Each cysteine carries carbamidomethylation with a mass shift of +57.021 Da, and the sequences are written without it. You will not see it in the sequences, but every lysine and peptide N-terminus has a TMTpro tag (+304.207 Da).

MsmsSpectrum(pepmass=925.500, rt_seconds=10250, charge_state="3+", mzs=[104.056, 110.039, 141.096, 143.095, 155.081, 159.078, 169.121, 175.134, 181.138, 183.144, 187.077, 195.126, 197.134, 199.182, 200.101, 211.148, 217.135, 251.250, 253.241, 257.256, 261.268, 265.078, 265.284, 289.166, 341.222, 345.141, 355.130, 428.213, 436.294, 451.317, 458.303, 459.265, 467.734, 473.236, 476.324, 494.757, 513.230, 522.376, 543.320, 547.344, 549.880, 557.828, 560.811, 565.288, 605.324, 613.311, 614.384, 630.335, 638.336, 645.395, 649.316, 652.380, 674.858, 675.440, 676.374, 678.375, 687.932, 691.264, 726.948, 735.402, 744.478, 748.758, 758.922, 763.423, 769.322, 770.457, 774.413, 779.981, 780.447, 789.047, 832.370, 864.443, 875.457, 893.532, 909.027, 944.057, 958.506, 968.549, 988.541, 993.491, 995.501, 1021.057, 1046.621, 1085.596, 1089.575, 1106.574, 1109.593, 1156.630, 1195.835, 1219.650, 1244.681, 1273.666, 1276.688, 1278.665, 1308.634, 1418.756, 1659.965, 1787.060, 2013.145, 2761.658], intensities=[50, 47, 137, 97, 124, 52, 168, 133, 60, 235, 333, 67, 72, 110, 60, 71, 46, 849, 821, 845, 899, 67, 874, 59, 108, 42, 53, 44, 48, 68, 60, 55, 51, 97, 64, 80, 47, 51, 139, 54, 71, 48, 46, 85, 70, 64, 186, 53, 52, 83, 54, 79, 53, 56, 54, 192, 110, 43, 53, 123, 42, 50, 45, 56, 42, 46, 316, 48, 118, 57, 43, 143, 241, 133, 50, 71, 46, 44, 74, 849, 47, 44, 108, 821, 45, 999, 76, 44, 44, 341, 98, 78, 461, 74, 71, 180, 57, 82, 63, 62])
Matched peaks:
m/z 200.101: GAA internal
m/z 451.317: y1
m/z 547.344: b2
m/z 614.384: y2
m/z 678.375: b3
m/z 735.402: b4
m/z 774.413: y3
m/z 864.443: b5
m/z 875.457: y4
m/z 988.541: y5
m/z 993.491: b6
m/z 1085.596: y6
m/z 1106.574: b7
m/z 1156.630: y7
m/z 1219.650: b8
m/z 1276.688: b9
m/z 1418.756: b11
Best candidate: ELMGEEILGAALSAPLTCYK, confident, 99%
Modifications: only the fixed ones
Monoisotopic mass: 2773.4891 Da
Explained intensity: 34%
Cleavages seen: 16 of 19
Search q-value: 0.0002
Residues the ladder does not order: E1-L2, L12-S13

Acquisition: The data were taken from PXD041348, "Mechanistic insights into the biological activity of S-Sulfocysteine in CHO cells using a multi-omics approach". Organism(s): Cricetulus griseus. Recorded for this sample: run type: fraction series; strain: CHO-K1 GS; material: cells; extract: tryptic peptides, high pH reversed-phase fraction; fraction: fraction 4. The protease here was trypsin. Spectra from timsTOF Pro.